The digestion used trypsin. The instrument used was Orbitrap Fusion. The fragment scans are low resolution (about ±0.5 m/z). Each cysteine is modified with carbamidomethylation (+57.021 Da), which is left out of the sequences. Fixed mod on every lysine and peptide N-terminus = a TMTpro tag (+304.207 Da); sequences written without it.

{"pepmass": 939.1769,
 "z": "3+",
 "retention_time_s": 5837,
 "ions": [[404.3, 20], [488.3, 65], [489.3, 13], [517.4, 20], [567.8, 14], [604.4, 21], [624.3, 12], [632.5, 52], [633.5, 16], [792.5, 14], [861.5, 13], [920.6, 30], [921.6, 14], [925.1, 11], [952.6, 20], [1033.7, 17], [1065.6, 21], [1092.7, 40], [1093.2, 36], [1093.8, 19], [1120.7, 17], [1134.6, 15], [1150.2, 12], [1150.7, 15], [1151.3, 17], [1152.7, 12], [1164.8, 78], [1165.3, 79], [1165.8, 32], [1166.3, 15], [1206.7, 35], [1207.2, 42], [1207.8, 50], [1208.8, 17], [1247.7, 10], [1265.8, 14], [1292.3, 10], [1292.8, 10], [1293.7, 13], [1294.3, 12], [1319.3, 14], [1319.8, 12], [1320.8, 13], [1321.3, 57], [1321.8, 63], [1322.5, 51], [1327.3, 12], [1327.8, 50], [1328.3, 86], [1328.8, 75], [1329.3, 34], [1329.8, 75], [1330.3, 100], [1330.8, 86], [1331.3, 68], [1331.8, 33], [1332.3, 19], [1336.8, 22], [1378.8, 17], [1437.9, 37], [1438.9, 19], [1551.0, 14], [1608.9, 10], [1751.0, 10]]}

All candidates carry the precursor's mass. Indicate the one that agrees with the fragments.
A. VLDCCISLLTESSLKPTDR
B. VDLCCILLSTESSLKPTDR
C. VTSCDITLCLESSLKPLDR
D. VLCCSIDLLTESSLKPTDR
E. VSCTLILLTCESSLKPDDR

VLDCCISLLTESSLKPTDR (A). How many b and y ions does each candidate match? 25 for A, 21 for B, 4 for C, 19 for D and 5 for E.

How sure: 0.99
Fragment matches: 404.3 b1 | 488.3 y4 | 489.3 y4 13C | 517.4 b2 | 604.4 a3 or y8^2 | 632.5 b3 | 633.5 b3 13C | 792.5 b4 | 920.6 y5 | 921.6 y5 13C | 952.6 b5 | 1033.7 y6 | 1065.6 b6 | 1092.7 y16^2 | 1120.7 y7 | 1134.6 b7-H2O | 1150.2 y17^2 | 1152.7 b7 | 1164.8 b15^2 | 1206.7 y18^2 | 1207.8 y8 | 1208.8 y8 13C | 1247.7 b8-H2O | 1265.8 b8 | 1319.8 y9-NH3 | 1321.3 b18^2 | 1336.8 y9 | 1378.8 b9 | 1437.9 y10 | 1438.9 y10 13C | 1551.0 y11 | 1608.9 b11 | 1751.0 y13